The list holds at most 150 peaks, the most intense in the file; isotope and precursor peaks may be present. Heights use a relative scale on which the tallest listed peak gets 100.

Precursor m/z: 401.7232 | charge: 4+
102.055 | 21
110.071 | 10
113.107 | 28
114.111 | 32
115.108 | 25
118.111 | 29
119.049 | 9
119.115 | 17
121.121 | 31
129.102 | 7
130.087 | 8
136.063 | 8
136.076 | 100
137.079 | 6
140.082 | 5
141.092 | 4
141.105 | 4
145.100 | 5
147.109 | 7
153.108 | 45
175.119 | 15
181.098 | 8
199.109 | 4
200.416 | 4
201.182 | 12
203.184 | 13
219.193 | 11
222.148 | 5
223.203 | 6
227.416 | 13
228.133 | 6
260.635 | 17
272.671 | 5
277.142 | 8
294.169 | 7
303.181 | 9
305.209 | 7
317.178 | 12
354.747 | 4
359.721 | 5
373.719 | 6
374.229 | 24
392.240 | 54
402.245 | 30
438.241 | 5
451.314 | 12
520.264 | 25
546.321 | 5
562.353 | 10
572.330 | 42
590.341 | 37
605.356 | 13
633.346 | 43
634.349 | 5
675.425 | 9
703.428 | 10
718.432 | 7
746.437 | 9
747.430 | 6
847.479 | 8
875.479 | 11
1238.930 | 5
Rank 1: HRPELIEYDK[iTRAQ8plex]
Chance of being right: 99%
Could also be: none close
Modified residues: an iTRAQ 8-plex tag on K10
Explained intensity: 51%
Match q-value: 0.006
Order not fixed by the main ion series: H1-R2, P3-E4, Y8-D9
Explained peaks:
- 102.055: imm E
- 110.071: imm H
- 113.107: reporter
- 114.111: reporter
- 115.108: reporter
- 118.111: reporter
- 119.115: reporter
- 121.121: reporter
- 136.076: imm Y
- 137.079: imm Y M+1
- 260.635: b4++
- 277.142: b2-NH3
- 294.169: b2
- 317.178: b5++
- 373.719: b6++
- 438.241: b7++
- 451.314: y1
- 520.264: b4
- 605.356: a5
- 633.346: b5
- 634.349: b5 M+1
- 746.437: b6
- 847.479: a7
- 875.479: b7

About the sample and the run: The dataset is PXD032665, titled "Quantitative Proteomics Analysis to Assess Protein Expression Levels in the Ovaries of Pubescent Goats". Derived from Capra hircus. Conditions of this sample: strain: Anhui white goat; material: ovary; itraq mix: prepubertal and pubertal ovaries. The protein sample was treated with trypsin for digestion. The experiment used Q Exactive HF as its mass spectrometer.